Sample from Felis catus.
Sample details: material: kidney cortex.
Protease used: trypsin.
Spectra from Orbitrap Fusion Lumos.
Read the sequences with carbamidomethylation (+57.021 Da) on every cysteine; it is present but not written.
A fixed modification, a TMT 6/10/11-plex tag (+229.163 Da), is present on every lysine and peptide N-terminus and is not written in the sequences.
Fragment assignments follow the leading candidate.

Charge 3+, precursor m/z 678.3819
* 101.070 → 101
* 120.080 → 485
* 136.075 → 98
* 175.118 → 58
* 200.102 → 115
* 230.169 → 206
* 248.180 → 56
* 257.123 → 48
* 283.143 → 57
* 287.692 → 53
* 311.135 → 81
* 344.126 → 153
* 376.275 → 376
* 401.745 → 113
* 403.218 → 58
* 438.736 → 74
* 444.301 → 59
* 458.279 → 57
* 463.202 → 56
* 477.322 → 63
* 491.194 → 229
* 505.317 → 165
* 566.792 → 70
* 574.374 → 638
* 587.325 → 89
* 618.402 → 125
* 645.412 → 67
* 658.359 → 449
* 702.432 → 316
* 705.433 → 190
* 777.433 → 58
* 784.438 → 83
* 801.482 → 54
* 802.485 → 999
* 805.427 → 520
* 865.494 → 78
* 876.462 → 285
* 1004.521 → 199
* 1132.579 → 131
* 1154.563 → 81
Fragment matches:
y1 +K 376.275
y2 +E 505.317
y3 +L 618.402
y4 +S 705.433
y5 +P 802.485
y5++ 401.745
b2 +LD 458.279
b3 +E 587.325
b4 +A 658.359
b5 +F 805.427
b6 +A 876.462
b7 +Q 1004.521
b8 +Q 1132.579
a5 777.433
AQ internal 200.102
QQ internal 257.123
imm Q 101.070
imm F 120.080
tag ion 230.169
Assignment: LDEAFAQQVPSLEK (99%)
Formula: C86[13C]8H151N19[15N]2O28
Theoretical neutral mass: 2032.1247 Da
Mass error: -0.4 ppm
Intensity explained: 65%
Backbone bonds with an ion: 12 of 13
Protein: Deoxyribonuclease-2-alpha (DNASE2, A0ABI8ARS7)
Location: 230-243
Precursor neutral mass: 2032.124 Da
Stretches of unproven order: L1-D2